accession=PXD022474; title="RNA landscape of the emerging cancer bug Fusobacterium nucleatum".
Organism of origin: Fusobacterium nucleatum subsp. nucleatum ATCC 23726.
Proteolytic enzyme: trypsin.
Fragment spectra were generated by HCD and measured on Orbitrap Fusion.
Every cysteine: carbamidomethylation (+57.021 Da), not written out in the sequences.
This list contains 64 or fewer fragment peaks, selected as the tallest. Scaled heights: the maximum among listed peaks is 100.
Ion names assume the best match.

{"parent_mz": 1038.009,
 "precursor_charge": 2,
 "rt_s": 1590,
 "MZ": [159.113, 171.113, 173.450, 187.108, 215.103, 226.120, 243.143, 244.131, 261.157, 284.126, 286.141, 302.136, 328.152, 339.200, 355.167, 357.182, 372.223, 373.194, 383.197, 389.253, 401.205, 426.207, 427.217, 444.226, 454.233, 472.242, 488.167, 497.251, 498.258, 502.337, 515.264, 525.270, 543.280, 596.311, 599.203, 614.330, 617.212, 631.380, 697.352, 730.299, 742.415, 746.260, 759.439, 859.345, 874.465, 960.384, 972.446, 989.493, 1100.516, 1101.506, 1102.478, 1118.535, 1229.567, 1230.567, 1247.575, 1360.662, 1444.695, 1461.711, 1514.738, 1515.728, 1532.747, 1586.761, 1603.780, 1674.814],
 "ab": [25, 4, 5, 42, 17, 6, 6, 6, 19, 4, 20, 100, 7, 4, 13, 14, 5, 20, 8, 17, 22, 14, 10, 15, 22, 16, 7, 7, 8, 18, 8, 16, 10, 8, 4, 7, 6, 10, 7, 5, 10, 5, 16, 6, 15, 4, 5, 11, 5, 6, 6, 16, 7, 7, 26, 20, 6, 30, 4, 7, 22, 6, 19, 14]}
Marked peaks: 261.16 [y2] | 389.25 [y3] | 502.34 [y4] | 631.38 [y5] | 759.44 [y6] | 874.47 [y7] | 989.49 [y8] | 1118.54 [y9] | 1247.58 [y10] | 1360.66 [y11] | 1461.71 [y12] | 1532.75 [y13] | 1603.78 [y14] | 1674.81 [y15] | 187.11 [b2] | 302.14 [b3] | 401.21 [b4] | 472.24 [b5] | 543.28 [b6] | 244.13 [y2-NH3] | 372.22 [y3-NH3] | 742.42 [y6-NH3] | 1100.52 [y9-H2O] | 1101.51 [y9-NH3] | 1229.57 [y10-H2O] | 1444.70 [y12-NH3] | 1514.74 [y13-H2O] | 1515.73 [y13-NH3] | 1586.76 [y14-NH3] | 284.13 [b3-H2O] | 383.20 [b4-H2O] | 454.23 [b5-H2O] | 525.27 [b6-H2O] | 596.31 [b7-H2O] | 697.35 [b8-H2O] | 159.11 [a2] | 171.11 [internal VA] | 215.10 [internal VD] | 286.14 [internal DVA] | 488.17 [internal EDDQ] | 1230.57 [y10-H2O 13C]
Assignment: SVDVAAATLEEDDQELKNK [very strong, 99%]
Chemical formula: C86H143N23O36
Theoretical neutral mass: 2074.0066 Da
Bonds covered: 16 of 18
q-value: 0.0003
Source protein: Electron transfer flavoprotein FAD-binding domain protein (etfA, D5RDU7)
Species: Fusobacterium nucleatum
Neutral mass: 2074.003 Da